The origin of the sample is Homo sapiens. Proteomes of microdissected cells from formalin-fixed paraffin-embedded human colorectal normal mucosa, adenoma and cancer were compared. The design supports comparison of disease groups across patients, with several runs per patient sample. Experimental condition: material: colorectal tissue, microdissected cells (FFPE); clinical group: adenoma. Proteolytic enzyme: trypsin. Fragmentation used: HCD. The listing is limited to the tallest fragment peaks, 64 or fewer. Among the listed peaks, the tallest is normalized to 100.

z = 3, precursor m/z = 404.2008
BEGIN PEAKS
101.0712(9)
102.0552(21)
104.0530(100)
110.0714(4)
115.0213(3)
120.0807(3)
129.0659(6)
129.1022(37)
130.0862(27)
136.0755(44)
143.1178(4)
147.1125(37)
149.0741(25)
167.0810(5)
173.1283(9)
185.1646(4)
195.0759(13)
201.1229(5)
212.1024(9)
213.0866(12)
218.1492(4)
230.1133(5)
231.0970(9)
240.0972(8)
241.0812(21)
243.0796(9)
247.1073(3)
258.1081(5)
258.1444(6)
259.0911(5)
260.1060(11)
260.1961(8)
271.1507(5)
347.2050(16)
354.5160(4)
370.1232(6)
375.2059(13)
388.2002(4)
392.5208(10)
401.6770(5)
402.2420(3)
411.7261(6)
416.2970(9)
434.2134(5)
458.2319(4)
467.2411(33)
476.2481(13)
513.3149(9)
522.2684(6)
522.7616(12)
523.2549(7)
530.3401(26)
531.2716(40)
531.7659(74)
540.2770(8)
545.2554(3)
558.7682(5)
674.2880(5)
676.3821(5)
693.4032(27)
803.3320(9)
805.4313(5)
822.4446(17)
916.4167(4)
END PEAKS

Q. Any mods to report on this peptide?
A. Negative.

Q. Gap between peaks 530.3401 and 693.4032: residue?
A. The gap amounts to 163.0631; the matching residue is tyrosine (Y) at residue mass 163.0633.

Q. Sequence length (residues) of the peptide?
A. Length: 9 residues.

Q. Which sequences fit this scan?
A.
1. MQEEYNRIK - 0.99

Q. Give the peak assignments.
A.
101.0712,Q immonium
102.0552,E immonium
104.0530,M immonium
129.1022,y1-H2O
130.0862,y1-NH3
136.0755,Y immonium
147.1125,y1
230.1133,int. QE-CO
231.0970,int. EE-CO
240.0972,int. QE-H2O
241.0812,int. EE-H2O
243.0796,b2-NH3
258.1081,int. QE
259.0911,int. EE
260.1060,b2
260.1961,y2
271.1507,int. NR
347.2050,y5++
411.7261,y6++
416.2970,y3
434.2134,int. YNR
467.2411,y7-H2O++
476.2481,y7++
513.3149,y4-NH3
530.3401,y4
531.2716,y8-H2O++
531.7659,y8-NH3++
540.2770,y8++
676.3821,y5-NH3
693.4032,y5
822.4446,y6

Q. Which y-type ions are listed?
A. y1, y2, y3, y4, y5, y6, y7 and y8.

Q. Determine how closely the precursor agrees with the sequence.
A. Taking 404.2010 as the calculated m/z, the error equals -0.5 ppm.